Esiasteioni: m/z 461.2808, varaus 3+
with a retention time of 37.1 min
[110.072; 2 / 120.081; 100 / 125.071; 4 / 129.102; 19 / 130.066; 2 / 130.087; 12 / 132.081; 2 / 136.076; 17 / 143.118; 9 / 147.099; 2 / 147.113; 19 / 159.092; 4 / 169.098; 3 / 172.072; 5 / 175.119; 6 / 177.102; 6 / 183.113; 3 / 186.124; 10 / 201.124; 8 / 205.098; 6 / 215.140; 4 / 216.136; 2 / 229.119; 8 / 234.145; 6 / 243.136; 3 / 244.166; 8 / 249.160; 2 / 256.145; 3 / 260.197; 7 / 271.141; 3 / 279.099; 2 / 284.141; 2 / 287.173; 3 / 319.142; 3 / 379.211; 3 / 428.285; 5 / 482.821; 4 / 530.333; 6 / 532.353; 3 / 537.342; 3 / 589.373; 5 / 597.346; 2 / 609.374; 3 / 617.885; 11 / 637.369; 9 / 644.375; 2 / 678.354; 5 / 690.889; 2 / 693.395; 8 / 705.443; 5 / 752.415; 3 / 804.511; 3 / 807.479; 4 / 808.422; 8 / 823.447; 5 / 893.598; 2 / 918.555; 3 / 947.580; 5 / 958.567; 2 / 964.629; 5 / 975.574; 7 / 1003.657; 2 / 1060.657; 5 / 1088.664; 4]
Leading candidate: FGNVAVRPLPALK [0.99]
Elemental formula: C65H108N18O15
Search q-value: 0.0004
Observed mass: 1380.821 Da
Fragment annotation: {"imm F": 120.08, "y1-H2O": 129.10, "y1-NH3": 130.09, "y1": 147.11, "int PA": 169.10, "int GN": 172.07, "a2": 177.10, "b2": 205.10, "y2": 260.20, "int GNV": 271.14, "b3": 319.14, "y4": 428.29, "y9 2+": 482.82, "y10 2+": 532.35, "y11 2+": 589.37, "y12-NH3 2+": 609.37, "y12 2+": 617.89, "b8-H2O": 823.45, "y8": 893.60, "y9": 964.63}

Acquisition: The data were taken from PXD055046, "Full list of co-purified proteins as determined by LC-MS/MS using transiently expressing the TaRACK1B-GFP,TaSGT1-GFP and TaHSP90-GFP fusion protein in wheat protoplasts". Sample organism: Triticum aestivum. Sample conditions: material: protoplasts; genotype: transient expression of TaSGT1-GFP; treatment: bait TaSGT1-GFP; time: 16 h after transfection; extract: immunoprecipitation eluate. Digestion of the proteins employed trypsin. Fragmentation used: HCD.